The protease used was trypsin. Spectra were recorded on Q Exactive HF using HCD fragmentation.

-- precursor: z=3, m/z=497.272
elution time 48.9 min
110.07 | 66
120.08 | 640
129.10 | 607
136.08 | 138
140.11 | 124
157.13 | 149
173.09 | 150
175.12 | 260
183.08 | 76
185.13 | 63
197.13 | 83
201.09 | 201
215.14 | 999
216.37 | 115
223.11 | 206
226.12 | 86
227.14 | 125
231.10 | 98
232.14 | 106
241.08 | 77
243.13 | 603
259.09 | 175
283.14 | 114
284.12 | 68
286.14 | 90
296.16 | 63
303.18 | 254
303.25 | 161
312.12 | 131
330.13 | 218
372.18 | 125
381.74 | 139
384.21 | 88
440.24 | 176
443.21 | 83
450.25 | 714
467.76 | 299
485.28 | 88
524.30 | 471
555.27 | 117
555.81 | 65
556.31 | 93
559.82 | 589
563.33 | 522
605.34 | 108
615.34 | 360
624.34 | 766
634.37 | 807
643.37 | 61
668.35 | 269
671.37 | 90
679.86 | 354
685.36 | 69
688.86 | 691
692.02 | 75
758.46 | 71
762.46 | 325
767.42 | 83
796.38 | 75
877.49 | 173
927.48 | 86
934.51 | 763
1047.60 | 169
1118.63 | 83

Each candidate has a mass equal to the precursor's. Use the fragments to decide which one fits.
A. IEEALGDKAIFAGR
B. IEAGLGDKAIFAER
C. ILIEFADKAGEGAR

Select A (IEEALGDKAIFAGR). Matched b and y ions: 20 for A, 4 for B and 3 for C.

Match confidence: firm, 99%
Fragment assignments: {"imm. F": 120.08, "int(AL-CO)": 157.13, "int(EA-CO)": 173.09, "y1": 175.12, "int(EA-H2O)": 183.08, "int(AL)": 185.13, "int(EA)": 201.09, "a2": 215.14, "int(EE-CO)": 231.10, "y2": 232.14, "int(EE-H2O)": 241.08, "b2": 243.13, "int(EE)": 259.09, "y3": 303.18, "int(EEA-H2O)": 312.12, "int(EEA)": 330.13, "y7^2": 381.74, "b4": 443.21, "y4": 450.25, "y9^2": 467.76, "y10^2": 524.30, "y11^2": 559.82, "y5": 563.33, "y12-H2O^2": 615.34, "y12^2": 624.34, "y6": 634.37, "y13-H2O^2": 679.86, "y13^2": 688.86, "y7": 762.46, "y8": 877.49, "b9": 927.48, "y9": 934.51, "y10": 1047.60, "y11": 1118.63}